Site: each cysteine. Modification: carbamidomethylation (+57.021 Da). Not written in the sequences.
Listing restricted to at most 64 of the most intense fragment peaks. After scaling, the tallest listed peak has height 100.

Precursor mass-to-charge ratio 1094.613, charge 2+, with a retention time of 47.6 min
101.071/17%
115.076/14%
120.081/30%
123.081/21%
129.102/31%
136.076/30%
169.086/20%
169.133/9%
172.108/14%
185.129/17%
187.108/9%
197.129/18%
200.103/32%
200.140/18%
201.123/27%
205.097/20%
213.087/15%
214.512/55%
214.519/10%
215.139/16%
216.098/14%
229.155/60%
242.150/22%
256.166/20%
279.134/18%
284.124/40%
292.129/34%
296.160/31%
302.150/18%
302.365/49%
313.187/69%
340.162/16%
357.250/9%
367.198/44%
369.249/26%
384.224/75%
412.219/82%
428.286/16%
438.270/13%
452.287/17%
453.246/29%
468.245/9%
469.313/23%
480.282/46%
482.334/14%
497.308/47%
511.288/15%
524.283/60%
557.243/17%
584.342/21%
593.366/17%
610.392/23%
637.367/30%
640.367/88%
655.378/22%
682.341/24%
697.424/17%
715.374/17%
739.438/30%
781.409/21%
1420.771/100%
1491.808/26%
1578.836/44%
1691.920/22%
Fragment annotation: 229.155 y2, 357.250 y3, 428.286 y4, 640.367 y6, 739.438 y7, 1420.771 y13, 1491.808 y14, 1578.836 y15, 1691.920 y16, 200.103 b2, 313.187 b3, 384.224 b4, 497.308 b5, 610.392 b6, 697.424 b7, 781.409 y15-NH3^2, 296.160 b3-NH3, 367.198 b4-NH3, 480.282 b5-NH3, 593.366 b6-NH3, 101.071 a1, 172.108 a2, 469.313 a5, 169.133 internal-VP-CO, 185.129 internal-AI, 197.129 internal-VP, 200.140 internal-AK, 201.123 internal-LS, 213.087 internal-PD, 256.166 internal-AIA, 284.124 internal-PDA, 369.249 internal-AIAL, 412.219 internal-PDAK, 682.341 internal-PIEVQD
Suggested sequence: QAIALLSAPIEVQDVPDAKPL, probability 0.99
Intensity explained: 63% | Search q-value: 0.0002 | Peptide ends: one end was not made by the enzyme | Order not fixed by the main ion series: Q1-A2, P9-D14, P16-D17, P20-L21

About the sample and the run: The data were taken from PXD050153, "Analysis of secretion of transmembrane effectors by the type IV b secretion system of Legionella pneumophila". Source species: Legionella pneumophila. Proteins were digested with trypsin. Peptides were fragmented with HCD and the spectra were recorded on Q Exactive.